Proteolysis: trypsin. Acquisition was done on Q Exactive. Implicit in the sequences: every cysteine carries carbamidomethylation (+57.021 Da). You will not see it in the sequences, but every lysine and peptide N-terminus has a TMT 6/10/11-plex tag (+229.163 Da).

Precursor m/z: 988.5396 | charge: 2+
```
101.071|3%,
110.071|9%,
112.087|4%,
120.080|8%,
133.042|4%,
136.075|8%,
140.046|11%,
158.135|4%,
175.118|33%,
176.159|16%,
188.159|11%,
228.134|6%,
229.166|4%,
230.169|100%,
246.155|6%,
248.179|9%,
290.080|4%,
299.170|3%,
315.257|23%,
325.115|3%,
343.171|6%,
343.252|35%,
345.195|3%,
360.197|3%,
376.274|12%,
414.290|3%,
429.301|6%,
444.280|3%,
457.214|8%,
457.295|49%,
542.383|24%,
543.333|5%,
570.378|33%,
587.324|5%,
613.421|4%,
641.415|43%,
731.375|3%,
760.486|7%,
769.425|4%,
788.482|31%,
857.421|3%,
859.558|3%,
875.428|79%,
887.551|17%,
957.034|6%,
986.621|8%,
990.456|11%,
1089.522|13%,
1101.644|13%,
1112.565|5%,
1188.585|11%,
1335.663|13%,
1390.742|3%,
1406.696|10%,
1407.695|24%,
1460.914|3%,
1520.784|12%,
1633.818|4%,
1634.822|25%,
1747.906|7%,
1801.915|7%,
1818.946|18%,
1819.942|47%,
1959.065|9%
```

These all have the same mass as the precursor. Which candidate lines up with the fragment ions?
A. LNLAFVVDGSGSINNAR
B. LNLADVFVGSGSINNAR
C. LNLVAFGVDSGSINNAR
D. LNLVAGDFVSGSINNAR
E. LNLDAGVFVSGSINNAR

A, LNLAFVVDGSGSINNAR.

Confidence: 99%
Annotated peaks: imm. R-NH3 (112.087); imm. F (120.080); y1+ (175.118); int(NL) (228.134); intact tag (230.169); y2+ (246.155); int(NLA) (299.170); a1+ (315.257); y3-NH3+ (343.171); b1+ (343.252); y3+ (360.197); a2+ (429.301); y4-NH3+ (457.214); b2+ (457.295); a3+ (542.383); b3+ (570.378); y5+ (587.324); a4+ (613.421); b4+ (641.415); y7+ (731.375); a5+ (760.486); b5+ (788.482); y9-H2O+ (857.421); a6+ (859.558); y9+ (875.428); b6+ (887.551); b7+ (986.621); y10+ (990.456); y11+ (1089.522); b8+ (1101.644); y12+ (1188.585); y13+ (1335.663); y14+ (1406.696); y16+ (1633.818)